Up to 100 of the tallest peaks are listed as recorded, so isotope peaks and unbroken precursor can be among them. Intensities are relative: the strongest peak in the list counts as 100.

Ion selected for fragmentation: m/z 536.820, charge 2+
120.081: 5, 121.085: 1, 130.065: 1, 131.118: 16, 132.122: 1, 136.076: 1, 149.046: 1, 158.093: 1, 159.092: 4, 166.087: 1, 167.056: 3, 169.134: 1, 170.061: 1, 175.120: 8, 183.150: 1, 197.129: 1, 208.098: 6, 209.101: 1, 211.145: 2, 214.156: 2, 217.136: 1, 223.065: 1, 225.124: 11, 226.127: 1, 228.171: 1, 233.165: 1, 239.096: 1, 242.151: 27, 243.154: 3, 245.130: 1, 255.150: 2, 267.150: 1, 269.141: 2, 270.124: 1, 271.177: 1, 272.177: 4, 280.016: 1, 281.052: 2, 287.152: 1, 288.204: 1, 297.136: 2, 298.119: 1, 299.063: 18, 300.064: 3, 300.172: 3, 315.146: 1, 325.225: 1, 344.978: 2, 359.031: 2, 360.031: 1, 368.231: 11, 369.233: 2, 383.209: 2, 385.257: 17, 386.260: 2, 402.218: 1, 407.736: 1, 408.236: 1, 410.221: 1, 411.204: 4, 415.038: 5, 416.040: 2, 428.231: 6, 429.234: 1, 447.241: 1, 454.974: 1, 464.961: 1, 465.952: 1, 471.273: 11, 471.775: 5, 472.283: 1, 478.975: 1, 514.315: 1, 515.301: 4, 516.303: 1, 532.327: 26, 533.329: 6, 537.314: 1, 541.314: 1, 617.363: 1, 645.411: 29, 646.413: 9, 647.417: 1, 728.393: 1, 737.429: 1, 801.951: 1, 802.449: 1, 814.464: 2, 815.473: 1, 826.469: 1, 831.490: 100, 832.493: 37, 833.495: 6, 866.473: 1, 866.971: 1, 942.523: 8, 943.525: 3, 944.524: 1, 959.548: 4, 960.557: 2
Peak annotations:
175.120,y1 +R
288.204,y2 +L
385.257,y3 +P
532.327,y4 +F
645.411,y5 +L
831.490,y6 +W
959.548,y7 +Q
242.151,b2 +IQ
428.231,b3 +W
541.314,b4 +L
158.093,y1-NH3
271.177,y2-NH3
368.231,y3-NH3
514.315,y4-H2O
515.301,y4-NH3
814.464,y6-NH3
407.736,y6-NH3(2+)
942.523,y7-NH3
225.124,b2-NH3
410.221,b3-H2O
411.204,b3-NH3
214.156,a2
183.150,int. PL-CO
211.145,int. PL
217.136,int. FP-CO
245.130,int. FP
272.177,int. WL-CO
287.152,int. QW-CO
300.172,int. WL
315.146,int. QW
447.241,int. WLF
120.081,immonium F
159.092,immonium W
121.085,immonium F 13C
226.127,b2-NH3 13C
243.154,b2 13C
369.233,y3-NH3 13C
386.260,y3 13C
408.236,y6-NH3(2+) 13C
429.234,b3 13C
516.303,y4-NH3 13C
533.329,y4 13C
646.413,y5 13C
647.417,y5 13C2
815.473,y6-NH3 13C
832.493,y6 13C
833.495,y6 13C2
943.525,y7-NH3 13C
944.524,y7-NH3 13C2
960.557,y7 13C
Best match: IQWLFPLR (99%)
Formula: C54H81N13O10
Intensity explained: 77%
Bond coverage: 7 of 7
Precursor neutral mass: 1071.625 Da

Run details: The material is from Homo sapiens. Fragmentation = HCD.